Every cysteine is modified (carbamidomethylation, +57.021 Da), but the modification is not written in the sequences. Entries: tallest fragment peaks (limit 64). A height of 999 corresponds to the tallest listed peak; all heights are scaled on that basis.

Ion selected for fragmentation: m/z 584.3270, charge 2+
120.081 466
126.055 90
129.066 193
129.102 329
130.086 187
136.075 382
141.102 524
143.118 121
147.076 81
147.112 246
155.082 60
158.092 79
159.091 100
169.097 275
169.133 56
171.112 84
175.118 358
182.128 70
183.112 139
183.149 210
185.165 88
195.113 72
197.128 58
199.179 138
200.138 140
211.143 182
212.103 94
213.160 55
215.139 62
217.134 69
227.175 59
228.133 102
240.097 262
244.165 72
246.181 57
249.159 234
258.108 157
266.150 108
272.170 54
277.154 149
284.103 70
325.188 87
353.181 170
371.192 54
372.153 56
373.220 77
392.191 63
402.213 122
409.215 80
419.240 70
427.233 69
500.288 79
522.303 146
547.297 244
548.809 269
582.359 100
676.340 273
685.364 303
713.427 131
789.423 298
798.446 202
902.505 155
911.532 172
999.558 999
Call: APPLLEGAPFR [very high]
Modifications: none | Molecular formula: C55H86N14O14 | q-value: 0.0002 | Taxon: Mus musculus | Neutral mass: 1166.639 Da | Stretches of unproven order: G7-A8, P9-F10
Interpreted peaks: imm(F) (120.081) | internal GA (129.066) | a2 (141.102) | y1-17 (158.092) | b2 (169.097) | y1 (175.118) | internal PL-28 (183.149) | internal PP (195.113) | internal LL-28 (199.179) | internal PL (211.143) | internal LL (227.175) | b3 (266.150) | y3-17 (402.213) | y3 (419.240) | y9^2 (500.288) | y5 (547.297) | y10^2 (548.809) | y6 (676.340) | y7 (789.423) | y8 (902.505) | y9 (999.558)
Probable second peptide in the scan: EQLLYLYAR/2 at m/z 584.82, with b2 (258.108) | b3 (371.192) | y3 (409.215) | y4 (522.303) | y5 (685.364) | y6 (798.446) | y7 (911.532)

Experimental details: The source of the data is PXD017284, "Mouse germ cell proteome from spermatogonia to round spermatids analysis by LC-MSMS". The sample derives from Mus musculus. Experimental condition: material: male germ cells; fraction: fraction 4. Digestion enzyme: trypsin. The mass spectrometer used was Q Exactive HF, with HCD as the fragmentation method.